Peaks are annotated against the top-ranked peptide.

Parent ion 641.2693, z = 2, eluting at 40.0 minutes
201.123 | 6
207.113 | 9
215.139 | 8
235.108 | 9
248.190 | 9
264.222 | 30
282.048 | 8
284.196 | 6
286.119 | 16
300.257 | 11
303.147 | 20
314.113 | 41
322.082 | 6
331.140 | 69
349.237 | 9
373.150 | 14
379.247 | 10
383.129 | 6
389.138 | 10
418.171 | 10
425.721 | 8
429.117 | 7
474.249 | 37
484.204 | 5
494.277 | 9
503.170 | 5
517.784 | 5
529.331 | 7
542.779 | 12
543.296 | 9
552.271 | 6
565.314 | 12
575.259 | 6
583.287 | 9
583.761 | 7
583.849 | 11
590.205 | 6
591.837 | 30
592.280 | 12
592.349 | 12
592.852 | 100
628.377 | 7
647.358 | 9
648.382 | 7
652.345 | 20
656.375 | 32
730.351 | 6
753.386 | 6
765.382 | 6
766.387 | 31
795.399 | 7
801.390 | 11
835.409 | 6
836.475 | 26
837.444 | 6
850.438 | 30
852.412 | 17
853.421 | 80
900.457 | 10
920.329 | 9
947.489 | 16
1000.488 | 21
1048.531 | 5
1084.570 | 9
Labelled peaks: 264.222 (y_2), 282.048 (b_2), 331.140 (b_3-H3PO4), 379.247 (y_3), 418.171 (b_4-H3PO4), 429.117 (b_3), 494.277 (y_4), 565.314 (y_5), 592.280 (precursor-H3PO4++), 652.345 (y_6), 766.387 (y_7), 835.409 (y_8-H2O), 853.421 (y_8), 1000.488 (y_9)
Candidates, best first: {"S[+79.9663]NFSNSADDIK[+4.0251]": "99%"}
Modifications: phosphorylation on S1 and a SILAC label on K11
Chemical formula: C49H73[2H]4N14O24P
Protein: Chromobox protein homolog 5 (CBX5, P45973)
Species: Homo sapiens
Precursor neutral mass: 1280.524 Da

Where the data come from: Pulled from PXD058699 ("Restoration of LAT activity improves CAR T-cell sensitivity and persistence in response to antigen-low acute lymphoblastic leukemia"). The biological source of the sample is Homo sapiens. Conditions of this sample: strain: Jurkat (CD22BBz CAR clone) co-incubated with NALM6; material: cells; time: 15 min co-incubation; extract: phosphopeptides (TiO2 and Fe-NTA enrichment); fraction: high pH fraction 5. Cleaved with trypsin. Tandem mass spectra were obtained on Q Exactive HF-X by means of HCD fragmentation.